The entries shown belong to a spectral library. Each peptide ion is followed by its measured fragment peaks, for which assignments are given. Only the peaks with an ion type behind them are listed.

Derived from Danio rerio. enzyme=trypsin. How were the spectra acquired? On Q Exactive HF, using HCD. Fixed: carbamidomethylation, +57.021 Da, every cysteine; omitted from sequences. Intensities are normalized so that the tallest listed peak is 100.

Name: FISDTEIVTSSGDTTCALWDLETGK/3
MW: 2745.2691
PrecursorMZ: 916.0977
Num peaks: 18
147.113 17 y_1
204.135 18 y_2
233.165 56 a_2
261.160 23 b_2
305.182 45 y_3
434.224 28 y_4
645.312 14 y_6-NH3
662.338 52 y_6
675.295 15 b_6-H2O
693.305 33 b_6
788.387 13 b_7-H2O
806.393 28 b_7
848.415 100 y_7
905.454 23 b_8
961.496 48 y_8
1032.538 45 y_9
1192.567 46 y_10
1293.619 25 y_11
Posterior probability: 99%

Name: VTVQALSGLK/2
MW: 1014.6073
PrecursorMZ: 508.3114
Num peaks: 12
147.113 20 y_1
173.128 59 a_2
183.112 18 b_2-H2O
201.123 100 b_2
282.182 20 b_3-H2O
404.252 23 y_4
517.339 18 y_5
588.371 78 y_6
699.406 32 b_7
716.432 68 y_7
815.497 91 y_8
916.544 35 y_9
Posterior probability: 99%

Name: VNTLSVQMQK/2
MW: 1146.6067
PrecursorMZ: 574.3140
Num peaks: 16
147.112 12 y_1
197.092 14 b_2-NH3
214.119 29 b_2
297.157 21 b_3-H2O
315.167 29 b_3
406.207 21 y_3
458.748 13 y_8-H2O++
515.775 15 y_9-H2O++
534.267 13 y_4
565.294 12 precursor-H2O++
565.799 29 precursor-NH3++
633.327 16 y_5
720.374 100 y_6
833.453 34 y_7
934.505 45 y_8
1048.549 14 y_9
Posterior probability: 90%

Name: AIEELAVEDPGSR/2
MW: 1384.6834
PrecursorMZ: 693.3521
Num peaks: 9
157.134 32 a_2
175.119 17 y_1
185.129 24 b_2
314.172 20 b_3
416.225 100 y_4
443.210 25 b_4
660.296 31 y_6
759.363 35 y_7
830.401 46 y_8
Posterior probability: 99%